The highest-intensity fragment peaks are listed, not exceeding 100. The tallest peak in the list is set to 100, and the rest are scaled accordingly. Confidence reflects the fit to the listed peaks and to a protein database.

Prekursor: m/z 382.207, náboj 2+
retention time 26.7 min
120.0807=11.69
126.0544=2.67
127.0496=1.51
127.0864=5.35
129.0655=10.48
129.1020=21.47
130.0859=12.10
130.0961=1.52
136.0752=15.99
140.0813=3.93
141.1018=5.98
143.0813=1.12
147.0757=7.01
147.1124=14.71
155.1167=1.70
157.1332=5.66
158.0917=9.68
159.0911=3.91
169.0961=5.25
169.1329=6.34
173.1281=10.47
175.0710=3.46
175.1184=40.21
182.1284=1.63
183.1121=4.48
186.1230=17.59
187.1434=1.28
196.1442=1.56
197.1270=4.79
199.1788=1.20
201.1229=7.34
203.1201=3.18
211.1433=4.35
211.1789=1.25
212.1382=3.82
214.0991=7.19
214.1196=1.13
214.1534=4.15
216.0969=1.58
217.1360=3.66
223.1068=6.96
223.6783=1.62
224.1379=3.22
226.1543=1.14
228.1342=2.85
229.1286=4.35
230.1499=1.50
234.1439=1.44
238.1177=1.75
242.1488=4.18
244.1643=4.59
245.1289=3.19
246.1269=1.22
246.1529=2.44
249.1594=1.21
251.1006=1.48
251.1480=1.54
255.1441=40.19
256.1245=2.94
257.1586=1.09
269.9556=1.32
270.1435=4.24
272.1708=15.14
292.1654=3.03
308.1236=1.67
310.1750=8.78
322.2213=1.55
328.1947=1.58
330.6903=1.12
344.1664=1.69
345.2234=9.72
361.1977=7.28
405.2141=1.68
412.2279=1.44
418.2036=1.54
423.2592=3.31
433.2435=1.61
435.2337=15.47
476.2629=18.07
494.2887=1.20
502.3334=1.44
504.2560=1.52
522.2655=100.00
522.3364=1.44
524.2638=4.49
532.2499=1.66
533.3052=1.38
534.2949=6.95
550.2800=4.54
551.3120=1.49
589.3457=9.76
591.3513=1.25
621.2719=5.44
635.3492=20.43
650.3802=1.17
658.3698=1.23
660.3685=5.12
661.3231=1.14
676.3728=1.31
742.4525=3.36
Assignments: 175.1184 -> y1 +R; 272.1708 -> y2 +P; 435.2337 -> y3 +Y; 522.2655 -> y4 +S; 635.3492 -> y5 +I; 129.0655 -> b2 +GA; 242.1488 -> b3 +I; 158.0917 -> y1-NH3; 255.1441 -> y2-NH3; 418.2036 -> y3-NH3; 504.2560 -> y4-H2O; 224.1379 -> b3-H2O; 214.1534 -> a3; 173.1281 -> IS-CO internal; 183.1121 -> IS-H2O internal; 201.1229 -> IS internal; 223.1068 -> SY-CO internal; 251.1006 -> SY internal; 136.0752 -> imm Y
Likeliest peptide: GAISYPR
Estimated probability: 0.90
Mods: none
Formula: C34H54N10O10
Theoretical neutral mass: 762.4024 Da
Matched intensity: 49%
From protein: E3 ubiquitin-protein ligase UBR2 (Ubr2, Q6WKZ8)
Location: 1589-1595
Organism: Mus musculus
Observed mass: 762.399 Da
Residues whose order the peaks leave open: G1-A2

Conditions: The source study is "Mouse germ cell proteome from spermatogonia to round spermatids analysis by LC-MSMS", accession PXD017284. Species sampled: Mus musculus. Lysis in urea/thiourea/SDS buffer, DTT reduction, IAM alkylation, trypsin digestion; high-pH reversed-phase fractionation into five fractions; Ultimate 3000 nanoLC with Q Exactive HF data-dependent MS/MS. The sample: material: male germ cells; fraction: fraction 3. For digestion, trypsin was used. For these measurements the instrument was Q Exactive HF and fragmentation was done by HCD.